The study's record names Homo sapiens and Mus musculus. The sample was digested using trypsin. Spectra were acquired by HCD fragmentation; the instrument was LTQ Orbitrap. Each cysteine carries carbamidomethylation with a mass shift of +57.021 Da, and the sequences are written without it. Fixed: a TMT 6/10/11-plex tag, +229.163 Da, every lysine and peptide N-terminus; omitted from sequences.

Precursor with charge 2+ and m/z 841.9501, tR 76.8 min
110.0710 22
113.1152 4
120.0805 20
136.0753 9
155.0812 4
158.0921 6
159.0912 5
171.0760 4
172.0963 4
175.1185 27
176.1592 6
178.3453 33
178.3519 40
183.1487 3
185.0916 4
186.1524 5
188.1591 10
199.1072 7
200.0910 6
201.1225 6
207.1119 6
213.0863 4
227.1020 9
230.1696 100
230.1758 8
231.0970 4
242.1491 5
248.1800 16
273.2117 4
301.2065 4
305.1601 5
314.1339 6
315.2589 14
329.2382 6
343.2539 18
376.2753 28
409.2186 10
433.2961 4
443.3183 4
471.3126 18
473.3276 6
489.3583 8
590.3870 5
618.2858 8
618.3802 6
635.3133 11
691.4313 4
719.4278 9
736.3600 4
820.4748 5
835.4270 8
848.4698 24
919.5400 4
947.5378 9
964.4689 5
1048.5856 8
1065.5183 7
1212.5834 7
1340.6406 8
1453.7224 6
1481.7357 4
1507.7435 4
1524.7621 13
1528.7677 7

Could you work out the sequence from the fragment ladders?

Charge 2+ and m/z 841.9501 put the neutral mass of the precursor at 1681.886 Da.

Beginning at water plus a proton (19.018), read the y ions from the C-terminus:
y1 175.1185: +156.1007 = R
y3 409.2186: +234.1001 = tentatively A + Y, or F + S, or H + P, order unknown
y5 635.3133: +226.0947 = tentatively E + P, order unknown
y6 736.3600: +101.0467 = T
y7 835.4270: +99.0670 = V
y8 964.4689: +129.0419 = E
y9 1065.5183: +101.0494 = T
y10 1212.5834: +147.0651 = F
y11 1340.6406: +128.0572 = Q
Delta (MH+ - last y): 342.25 = L/I with the terminal +229.16

b series, reading in from the N-terminus, initial value a proton (1.007):
b1 343.2539: +342.2466 = L/I with the terminal +229.16
b2 471.3126: +128.0587 = Q
b3 618.3802: +147.0676 = F
b4 719.4278: +101.0476 = T
b5 848.4698: +129.0420 = E
b6 947.5378: +99.0680 = V
b7 1048.5856: +101.0478 = T

That gives LQFTEVT[226.0947 Da][234.1001 Da]R; these steps do not settle the rest. Read L as L or I.

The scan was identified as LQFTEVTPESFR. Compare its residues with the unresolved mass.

226.0947: PE, 226.095 by calculation
234.1001: SF, 234.100 by calculation
Whole peptide: calculated 1681.888 Da, measured 1681.886.

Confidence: near certain, 99%
Fragment ions: Imm-F 120.0805; y1-NH3 158.0921; y1 175.1185; cleaved tag 230.1696; y2-NH3 305.1601; int PES 314.1339; a1 315.2589; b1 343.2539; y3 409.2186; a2 443.3183; b2 471.3126; a3 590.3870; y5-NH3 618.2858; b3 618.3802; y5 635.3133; a4 691.4313; b4 719.4278; y6 736.3600; a5 820.4748; y7 835.4270; b5 848.4698; a6 919.5400; b6 947.5378; y8 964.4689; b7 1048.5856; y9 1065.5183; y10 1212.5834; y11 1340.6406